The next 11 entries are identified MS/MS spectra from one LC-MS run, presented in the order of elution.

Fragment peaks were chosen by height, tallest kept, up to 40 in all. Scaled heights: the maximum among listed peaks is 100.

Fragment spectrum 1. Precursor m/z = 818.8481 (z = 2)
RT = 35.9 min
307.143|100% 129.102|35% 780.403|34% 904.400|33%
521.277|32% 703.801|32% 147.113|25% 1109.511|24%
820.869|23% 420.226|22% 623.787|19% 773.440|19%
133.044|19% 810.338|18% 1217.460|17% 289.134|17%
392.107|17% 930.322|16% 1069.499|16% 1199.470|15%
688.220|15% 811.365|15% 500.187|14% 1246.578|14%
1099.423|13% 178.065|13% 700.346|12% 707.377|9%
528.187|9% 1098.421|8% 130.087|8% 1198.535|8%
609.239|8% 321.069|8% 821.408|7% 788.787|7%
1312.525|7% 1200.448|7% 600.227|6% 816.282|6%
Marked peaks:
mz,ion
147.11,y1 +K
307.14,y2 +C[Carbamidomethyl]
420.23,y3 +I
521.28,y4 +T
707.38,y6 +SV
1109.51,y9 +C[Carbamidomethyl]QN
1246.58,y10 +H
623.79,y10++
703.80,y11++ +C[Carbamidomethyl]
528.19,b4
688.22,b5 +C[Carbamidomethyl]
816.28,b6 +Q
930.32,b7 +N
1217.46,b10 +SVT
609.24,b10++
129.10,y1-H2O
130.09,y1-NH3
289.13,y2-H2O
1098.42,b9-H2O
1199.47,b10-H2O
1200.45,b10-NH3
600.23,b10-H2O++
810.34,prec-NH3++
133.04,Imm-C(cam)
Potential peptides:
  TEC[Carbamidomethyl]HC[Carbamidomethyl]QNSVTIC[Carbamidomethyl]K [very strong, 99%]
Calculated monoisotopic mass: 1635.6803 Da
From protein: Thrombospondin-1 (THBS1, P07996)
Position in protein: 337-349
Residues the ladder does not order: T1-E2, S8-V9

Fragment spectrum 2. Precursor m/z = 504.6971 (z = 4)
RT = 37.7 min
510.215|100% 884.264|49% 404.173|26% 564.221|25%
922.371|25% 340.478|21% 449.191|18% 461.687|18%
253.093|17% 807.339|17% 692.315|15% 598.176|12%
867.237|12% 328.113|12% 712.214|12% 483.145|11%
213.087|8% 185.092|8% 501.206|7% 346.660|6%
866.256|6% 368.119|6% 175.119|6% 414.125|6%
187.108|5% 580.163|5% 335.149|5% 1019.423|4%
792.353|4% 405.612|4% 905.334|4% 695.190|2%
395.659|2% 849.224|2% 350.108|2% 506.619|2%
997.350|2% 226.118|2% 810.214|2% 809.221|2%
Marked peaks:
mz,ion
175.12,y1 +R
335.15,y2 +C[Carbamidomethyl]
449.19,y3 +N
564.22,y4 +D
692.32,y5 +K
346.66,y5++
807.34,y6 +D
404.17,y6++
922.37,y7 +D
461.69,y7++
1019.42,y8 +P
510.22,y8++
340.48,y8+++
253.09,b2 +DH
368.12,b3 +D
483.15,b4 +D
598.18,b5 +D
712.21,b6 +N
414.13,b7++ +D
884.26,b8 +G
997.35,b9 +I
395.66,y6-NH3++
905.33,y7-NH3
501.21,y8-H2O++
350.11,b3-H2O
580.16,b5-H2O
695.19,b6-NH3
809.22,b7-H2O
810.21,b7-NH3
405.61,b7-NH3++
866.26,b8-H2O
867.24,b8-NH3
185.09,PD-CO internal
213.09,PD internal
328.11,PDD internal
Potential peptides:
  DHDDDNDGIPDDKDNC[Carbamidomethyl]R [very strong, 99%]
Calculated monoisotopic mass: 2014.7559 Da
From protein: Thrombospondin-1 (THBS1, P07996)
Position in protein: 895-911
Residues the ladder does not order: D1-H2

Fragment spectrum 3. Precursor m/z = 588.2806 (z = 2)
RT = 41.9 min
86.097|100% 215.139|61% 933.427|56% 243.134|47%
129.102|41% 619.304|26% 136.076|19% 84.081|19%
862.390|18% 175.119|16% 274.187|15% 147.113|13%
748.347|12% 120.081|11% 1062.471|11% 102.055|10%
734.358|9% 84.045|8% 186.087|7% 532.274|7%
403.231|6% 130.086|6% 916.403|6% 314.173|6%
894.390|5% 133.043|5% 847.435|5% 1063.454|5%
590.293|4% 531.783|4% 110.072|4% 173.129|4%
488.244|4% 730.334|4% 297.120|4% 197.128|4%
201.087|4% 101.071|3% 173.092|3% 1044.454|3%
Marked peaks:
mz,ion
175.12,y1 +R
274.19,y2 +V
403.23,y3 +E
532.27,y4 +E
619.30,y5 +S
748.35,y6 +E
862.39,y7 +N
933.43,y8 +A
1062.47,y9 +E
243.13,b2 +IE
314.17,b3 +A
730.33,y6-H2O
916.40,y8-NH3
1044.45,y9-H2O
215.14,a2
173.09,EA-CO internal
186.09,AN internal
201.09,EA internal
84.05,Imm-E-H2O
86.10,Imm-L/I
102.06,Imm-E
Potential peptides:
  IEANESEEVR [very strong, 99%]
Calculated monoisotopic mass: 1174.5466 Da
From protein: Calpain small subunit 1 (CAPNS1, P04632)
Position in protein: 90-99
Residues the ladder does not order: none

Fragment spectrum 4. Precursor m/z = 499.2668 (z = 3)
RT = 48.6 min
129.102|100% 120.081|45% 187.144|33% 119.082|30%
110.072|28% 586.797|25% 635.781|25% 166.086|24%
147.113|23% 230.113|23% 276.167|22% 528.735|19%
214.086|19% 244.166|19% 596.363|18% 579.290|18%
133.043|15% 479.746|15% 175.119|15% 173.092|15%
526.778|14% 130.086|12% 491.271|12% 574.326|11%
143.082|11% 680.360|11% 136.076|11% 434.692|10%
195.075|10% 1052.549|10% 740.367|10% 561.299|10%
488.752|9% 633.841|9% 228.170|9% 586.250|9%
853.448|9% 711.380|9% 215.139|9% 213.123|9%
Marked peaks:
mz,ion
147.11,y1 +K
244.17,y2 +P
711.38,y7
1052.55,y11
526.78,y11++
633.84,y13++ +TI
230.11,b2 +TQ
129.10,y1-H2O
130.09,y1-NH3
110.07,Imm-H
Potential peptides:
  TQTIAAAQHAASTPK [strong, 90%]
Calculated monoisotopic mass: 1494.7791 Da
From protein: Talin-1 (TLN1, Q9Y490)
Position in protein: 929-943
Residues the ladder does not order: T1-Q2, T3-I4, A5-Q8, H9-T13

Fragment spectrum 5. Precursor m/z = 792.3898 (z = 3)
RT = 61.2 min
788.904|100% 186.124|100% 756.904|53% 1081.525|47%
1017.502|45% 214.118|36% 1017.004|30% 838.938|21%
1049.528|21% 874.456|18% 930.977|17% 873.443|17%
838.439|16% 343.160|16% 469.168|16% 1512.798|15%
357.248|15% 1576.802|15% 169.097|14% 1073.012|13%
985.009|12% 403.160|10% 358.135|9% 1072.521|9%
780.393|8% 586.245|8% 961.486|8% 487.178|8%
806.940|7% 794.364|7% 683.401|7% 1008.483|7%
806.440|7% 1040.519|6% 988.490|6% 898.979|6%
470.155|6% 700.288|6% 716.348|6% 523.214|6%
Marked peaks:
mz,ion
357.25,y3 +PLK
683.40,y6 +PTQ
1576.80,y13
788.90,y13++
838.44,y14++ +V
930.98,y16++ +NA
988.49,y17++ +D
1017.00,y18++ +G
1081.53,y19++ +E
214.12,b2 +NV
343.16,b3 +E
700.29,b7
1512.80,y13-CH4SO
756.90,y13-CH4SO++
780.39,y13-NH3++
806.44,y14-CH4SO++
898.98,y16-CH4SO++
985.01,y18-CH4SO++
1008.48,y18-NH3++
1049.53,y19-CH4SO++
1072.52,y19-H2O++
1073.01,y19-NH3++
186.12,a2
358.14,GDNA internal
806.94,y14-CH4SO++ isotope
838.94,y14++ isotope
1017.50,y18++ isotope
Potential peptides:
  NVEGDNAVPM[Oxidation]QHNNRPTQPLK [strong, 90%]
Calculated monoisotopic mass: 2374.1448 Da
From protein: Carbonic anhydrase 1 (CA1, P00915)
Position in protein: 233-253
Residues the ladder does not order: N1-V2, N6-A7, P9-R15, P16-Q18, P19-K21

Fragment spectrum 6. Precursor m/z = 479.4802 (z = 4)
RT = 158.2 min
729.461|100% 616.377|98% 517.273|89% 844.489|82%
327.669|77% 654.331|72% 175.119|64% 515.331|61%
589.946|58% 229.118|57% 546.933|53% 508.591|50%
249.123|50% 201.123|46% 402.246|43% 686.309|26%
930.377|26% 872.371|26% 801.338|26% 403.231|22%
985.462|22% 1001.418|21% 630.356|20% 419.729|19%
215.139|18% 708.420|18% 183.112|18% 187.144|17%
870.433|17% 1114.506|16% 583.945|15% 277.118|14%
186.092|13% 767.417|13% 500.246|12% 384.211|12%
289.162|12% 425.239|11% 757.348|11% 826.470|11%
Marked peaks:
mz,ion
175.12,y1 +R
403.23,y3 +LD
517.27,y4 +N
654.33,y5 +H
327.67,y5++
767.42,y6 +L
384.21,y6++
419.73,y7++ +A
508.59,y13+++
546.93,y14+++ +D
589.95,y15+++ +E
277.12,b2 +FE
500.25,y4-NH3
249.12,a2
201.12,LD-CO internal
229.12,LD internal
Potential peptides:
  FEDVRDAEDALHNLDR [very strong, 99%]
Calculated monoisotopic mass: 1913.8868 Da
From protein: Serine/arginine-rich splicing factor 10 (SRSF10, O75494)
Position in protein: 58-73
Residues the ladder does not order: V4-D9, L14-D15

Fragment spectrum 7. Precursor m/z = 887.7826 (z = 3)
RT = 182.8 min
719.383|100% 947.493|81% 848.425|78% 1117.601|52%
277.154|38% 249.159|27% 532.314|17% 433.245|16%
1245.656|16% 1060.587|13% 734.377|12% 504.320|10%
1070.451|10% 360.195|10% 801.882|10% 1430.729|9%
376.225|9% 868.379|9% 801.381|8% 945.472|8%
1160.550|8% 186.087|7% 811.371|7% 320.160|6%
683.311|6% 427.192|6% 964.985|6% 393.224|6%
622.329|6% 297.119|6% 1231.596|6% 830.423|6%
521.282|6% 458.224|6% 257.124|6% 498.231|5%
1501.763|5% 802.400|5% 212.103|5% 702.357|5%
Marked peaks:
mz,ion
393.22,y3 +FAR
521.28,y4 +Q
622.33,y5 +T
719.38,y6 +P
360.20,y6++
848.43,y7 +E
947.49,y8 +V
1060.59,y9 +L
1117.60,y10 +G
1245.66,y11 +Q
1430.73,y13 +GQ
1501.76,y14 +A
277.15,b2 +YL
376.23,b3 +V
433.25,b4 +G
532.31,b5 +V
734.38,b7 +SD
945.47,b9 +PN
1160.55,b11 +SQ
1231.60,b12 +A
702.36,y6-NH3
830.42,y7-H2O
249.16,a2
504.32,a5
186.09,GQ internal
212.10,PN internal
257.12,QQ internal
427.19,PNSQ internal
498.23,PNSQA internal
Potential peptides:
  YLVGVSDPNSQAGQQGLVEPTQFAR [very strong, 99%]
Calculated monoisotopic mass: 2660.3194 Da
From protein: Talin-1 (TLN1, Q9Y490)
Position in protein: 1445-1469
Residues the ladder does not order: Y1-L2, S6-D7, P8-N9, S10-Q11, G13-Q14, F23-R25

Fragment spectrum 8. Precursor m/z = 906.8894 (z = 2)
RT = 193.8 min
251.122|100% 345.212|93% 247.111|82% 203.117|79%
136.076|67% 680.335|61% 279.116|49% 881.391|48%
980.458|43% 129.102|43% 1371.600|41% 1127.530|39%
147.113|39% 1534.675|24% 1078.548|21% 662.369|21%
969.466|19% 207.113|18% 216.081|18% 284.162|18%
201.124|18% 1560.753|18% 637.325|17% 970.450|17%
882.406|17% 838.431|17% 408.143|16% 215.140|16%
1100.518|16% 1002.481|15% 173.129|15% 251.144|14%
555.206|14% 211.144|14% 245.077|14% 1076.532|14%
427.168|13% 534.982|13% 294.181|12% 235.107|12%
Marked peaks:
mz,ion
147.11,y1 +K
345.21,y3 +PT
637.33,y5 +YE
881.39,y7 +ED
980.46,y8 +V
1127.53,y9 +F
1371.60,y11 +DE
1534.68,y12 +Y
279.12,b2 +FM
129.10,y1-H2O
251.12,a2
245.08,DE internal
408.14,YDE internal
136.08,Imm-Y
Potential peptides:
  FMYDEFVEDYEPTK [very strong, 99%]
Calculated monoisotopic mass: 1811.7600 Da
Residues the ladder does not order: F1-M2, D4-E5, E8-D9, Y10-E11, P12-T13

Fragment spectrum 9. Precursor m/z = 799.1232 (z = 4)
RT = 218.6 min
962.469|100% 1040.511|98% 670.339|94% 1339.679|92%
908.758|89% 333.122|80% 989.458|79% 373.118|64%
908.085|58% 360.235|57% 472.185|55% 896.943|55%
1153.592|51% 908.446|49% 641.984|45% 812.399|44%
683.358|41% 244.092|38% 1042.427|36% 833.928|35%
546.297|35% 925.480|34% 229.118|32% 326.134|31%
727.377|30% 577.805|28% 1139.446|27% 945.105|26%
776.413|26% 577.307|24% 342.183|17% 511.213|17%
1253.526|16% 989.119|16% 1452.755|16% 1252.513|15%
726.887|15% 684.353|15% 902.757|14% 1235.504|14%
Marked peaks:
mz,ion
360.24,y3 +GKR
546.30,y5 +AD
683.36,y6 +H
342.18,y6++
812.40,y7 +E
925.48,y8 +I
1040.51,y9 +D
1153.59,y10 +L
577.31,y10++
1339.68,y11 +W
670.34,y11++
1452.76,y12 +I
726.89,y12++
776.41,y13++ +V
833.93,y14++ +D
962.47,y16++ +PC[Carbamidomethyl]
641.98,y16+++
908.09,y23+++
989.12,y25+++ +DQ
229.12,b2 +EV
908.45,y8-NH3
326.13,b3-H2O
511.21,b5-H2O
1139.45,b10-H2O
1252.51,b11-H2O
244.09,DQ internal
373.12,PC[Carbamidomethyl]D internal
472.19,PC[Carbamidomethyl]DV internal
577.81,y10++ isotope
1253.53,b11-H2O isotope
Potential peptides:
  EVDQGFDDHNLPC[Carbamidomethyl]DVIWLDIEHADGKR [very strong, 99%]
Calculated monoisotopic mass: 3192.4571 Da
From protein: Neutral alpha-glucosidase AB (GANAB, Q14697)
Position in protein: 411-437
Residues the ladder does not order: E1-V2, D3-Q4, G5-L11, P12-C13, A23-D24, G25-R27

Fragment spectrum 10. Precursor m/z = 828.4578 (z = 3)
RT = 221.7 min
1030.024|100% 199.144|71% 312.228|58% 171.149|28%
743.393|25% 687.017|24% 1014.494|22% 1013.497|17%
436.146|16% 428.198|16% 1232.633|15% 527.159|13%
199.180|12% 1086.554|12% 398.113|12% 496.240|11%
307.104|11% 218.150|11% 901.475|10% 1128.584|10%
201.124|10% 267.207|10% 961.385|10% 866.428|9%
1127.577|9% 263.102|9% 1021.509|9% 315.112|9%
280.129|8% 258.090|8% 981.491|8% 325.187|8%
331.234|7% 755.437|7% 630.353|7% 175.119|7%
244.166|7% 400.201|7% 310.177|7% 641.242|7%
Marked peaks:
mz,ion
218.15,y2 +AK
331.23,y3 +I
1232.63,y11
901.48,y17++
981.49,y18++ +C[Carbamidomethyl]
1030.02,y19++ +P
1086.55,y20++ +I
199.14,b2 +VV
312.23,b3 +I
201.12,y2-NH3
1127.58,y10-H2O
1128.58,y10-NH3
1021.51,y19-NH3++
171.15,a2
258.09,PC[Carbamidomethyl] internal
315.11,PC[Carbamidomethyl]G internal
428.20,IPC[Carbamidomethyl]G internal
Potential peptides:
  VVIIPC[Carbamidomethyl]GITNALSEEDKEALIAK [strong, 90%]
Calculated monoisotopic mass: 2482.3353 Da
From protein: Bifunctional glutamate/proline--tRNA ligase (EPRS1, P07814)
Position in protein: 1304-1326
Residues the ladder does not order: G7-L12, S13-L20, A22-K23

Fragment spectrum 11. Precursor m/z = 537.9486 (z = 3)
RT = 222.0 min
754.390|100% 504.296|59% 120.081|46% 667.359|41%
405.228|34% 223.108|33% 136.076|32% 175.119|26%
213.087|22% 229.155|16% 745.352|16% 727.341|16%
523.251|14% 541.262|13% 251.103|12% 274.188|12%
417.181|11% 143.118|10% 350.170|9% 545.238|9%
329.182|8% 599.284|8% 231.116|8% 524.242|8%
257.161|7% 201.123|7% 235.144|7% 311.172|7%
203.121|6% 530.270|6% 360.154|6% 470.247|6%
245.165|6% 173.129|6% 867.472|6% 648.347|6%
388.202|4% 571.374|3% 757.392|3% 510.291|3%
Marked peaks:
mz,ion
175.12,y1 +R
274.19,y2 +V
405.23,y3 +M
504.30,y4 +V
667.36,y5 +Y
754.39,y6 +S
867.47,y7 +I
329.18,b3 +QSL
541.26,b5 +PD
745.35,b7 +FG
257.16,y2-NH3
388.20,y3-NH3
311.17,b3-H2O
523.25,b5-H2O
727.34,b7-H2O
173.13,SL-CO internal
201.12,SL internal
203.12,VM-CO internal
213.09,PD internal
223.11,SY-CO internal
231.12,VM internal
251.10,SY internal
350.17,SYV internal
360.15,PDF internal
417.18,PDFG internal
120.08,Imm-F
136.08,Imm-Y
Potential peptides:
  QSLPDFGISYVMVR [strong, 90%]
Calculated monoisotopic mass: 1610.8127 Da
From protein: Fermitin family homolog 3 (FERMT3, Q86UX7)
Position in protein: 548-561
Residues the ladder does not order: Q1-L3, P4-D5, F6-G7

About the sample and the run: Sample source (organism): Homo sapiens. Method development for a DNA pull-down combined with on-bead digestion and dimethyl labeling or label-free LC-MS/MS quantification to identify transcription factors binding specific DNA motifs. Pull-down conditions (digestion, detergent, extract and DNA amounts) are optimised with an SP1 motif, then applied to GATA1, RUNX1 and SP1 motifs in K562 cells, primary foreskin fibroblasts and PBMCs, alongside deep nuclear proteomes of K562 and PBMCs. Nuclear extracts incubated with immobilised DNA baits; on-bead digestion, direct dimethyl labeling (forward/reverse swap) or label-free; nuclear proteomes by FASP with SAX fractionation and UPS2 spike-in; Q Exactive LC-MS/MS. Sample conditions: material: peripheral blood mononuclear cell nuclear extract; treatment: none (nuclear proteome); extract: nuclear extract, FASP digest; method: label-free, UPS2 spike-in. Fragmentation type: HCD.